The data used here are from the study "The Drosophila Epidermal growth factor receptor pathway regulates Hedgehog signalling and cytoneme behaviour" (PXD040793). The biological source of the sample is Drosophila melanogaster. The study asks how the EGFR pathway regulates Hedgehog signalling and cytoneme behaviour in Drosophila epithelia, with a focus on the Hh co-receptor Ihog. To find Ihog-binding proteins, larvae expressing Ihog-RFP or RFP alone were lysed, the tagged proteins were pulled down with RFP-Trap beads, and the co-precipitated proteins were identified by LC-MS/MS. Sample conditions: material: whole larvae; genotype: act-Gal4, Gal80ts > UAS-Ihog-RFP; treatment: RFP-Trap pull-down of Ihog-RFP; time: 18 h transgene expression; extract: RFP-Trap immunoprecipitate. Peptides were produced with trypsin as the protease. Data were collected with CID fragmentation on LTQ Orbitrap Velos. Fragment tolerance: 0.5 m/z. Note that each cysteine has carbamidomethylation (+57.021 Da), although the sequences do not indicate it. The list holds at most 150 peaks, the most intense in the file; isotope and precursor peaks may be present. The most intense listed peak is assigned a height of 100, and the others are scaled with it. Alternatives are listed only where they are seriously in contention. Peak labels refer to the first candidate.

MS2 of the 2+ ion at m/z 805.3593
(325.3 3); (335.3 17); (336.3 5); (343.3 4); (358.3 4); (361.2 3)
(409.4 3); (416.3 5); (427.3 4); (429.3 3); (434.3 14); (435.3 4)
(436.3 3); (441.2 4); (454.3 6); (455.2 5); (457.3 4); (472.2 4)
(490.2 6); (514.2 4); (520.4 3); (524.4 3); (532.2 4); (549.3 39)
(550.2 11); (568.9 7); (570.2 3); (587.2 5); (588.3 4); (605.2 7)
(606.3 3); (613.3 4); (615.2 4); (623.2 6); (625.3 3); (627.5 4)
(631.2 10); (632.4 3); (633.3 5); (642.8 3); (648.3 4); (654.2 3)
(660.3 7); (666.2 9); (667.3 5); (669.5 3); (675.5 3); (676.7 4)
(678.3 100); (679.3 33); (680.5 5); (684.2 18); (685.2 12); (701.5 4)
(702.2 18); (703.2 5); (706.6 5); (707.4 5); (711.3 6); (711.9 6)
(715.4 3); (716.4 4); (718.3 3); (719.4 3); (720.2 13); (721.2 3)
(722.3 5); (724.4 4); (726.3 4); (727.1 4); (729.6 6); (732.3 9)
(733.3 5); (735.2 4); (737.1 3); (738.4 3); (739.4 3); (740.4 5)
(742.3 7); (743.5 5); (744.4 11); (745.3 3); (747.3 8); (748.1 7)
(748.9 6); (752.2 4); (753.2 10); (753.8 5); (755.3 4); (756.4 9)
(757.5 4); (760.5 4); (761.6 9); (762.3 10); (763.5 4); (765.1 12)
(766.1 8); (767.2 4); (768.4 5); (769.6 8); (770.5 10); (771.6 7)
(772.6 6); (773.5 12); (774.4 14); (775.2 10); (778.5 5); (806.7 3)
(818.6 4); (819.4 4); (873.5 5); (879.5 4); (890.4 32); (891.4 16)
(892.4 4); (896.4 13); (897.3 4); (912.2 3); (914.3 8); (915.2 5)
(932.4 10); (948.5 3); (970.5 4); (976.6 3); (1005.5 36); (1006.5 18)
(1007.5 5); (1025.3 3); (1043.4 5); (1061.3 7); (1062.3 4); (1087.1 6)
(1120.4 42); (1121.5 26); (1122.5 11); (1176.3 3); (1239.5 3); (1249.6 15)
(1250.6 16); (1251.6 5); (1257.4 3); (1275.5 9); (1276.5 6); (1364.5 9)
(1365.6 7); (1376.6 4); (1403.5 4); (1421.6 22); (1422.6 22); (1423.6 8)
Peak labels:
y3: 335.3
y4: 434.3
y4 M+1: 435.3
b5-H2O: 472.2
b5: 490.2
y5-NH3: 532.2
y5: 549.3
y5 M+1: 550.2
b6-H2O: 587.2
b6: 605.2
b6 M+1: 606.3
y6-H2O: 660.3
y6: 678.3
y6 M+1: 679.3
b7-H2O: 702.2
b7-H2O M+1: 703.2
b7: 720.2
b7 M+1: 721.2
y14++: 762.3
y7-H2O: 773.5
y7-NH3: 774.4
y8-NH3: 873.5
y8: 890.4
y8 M+1: 891.4
b9-H2O: 914.3
b9-H2O M+1: 915.2
b9: 932.4
y9: 1005.5
y9 M+1: 1006.5
b10-H2O: 1043.4
b10: 1061.3
b10 M+1: 1062.3
y10: 1120.4
y10 M+1: 1121.5
b11: 1176.3
y11: 1249.6
b12: 1275.5
b12 M+1: 1276.5
y12: 1364.5
y12 M+1: 1365.6
b13: 1376.6
y13: 1421.6
y13 M+1: 1422.6
Plausible peptides:
#1 STGDEDDVIEDVTSK 99%
Mods: none
Calculated mass: 1608.7003 Da
Precursor mass error: +2.4 ppm
Cleavages seen: 12 of 14
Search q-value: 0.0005
From protein: Hulk, isoform F (hlk, E1JGY6)
Location: 270-284
Measured neutral mass: 1608.704 Da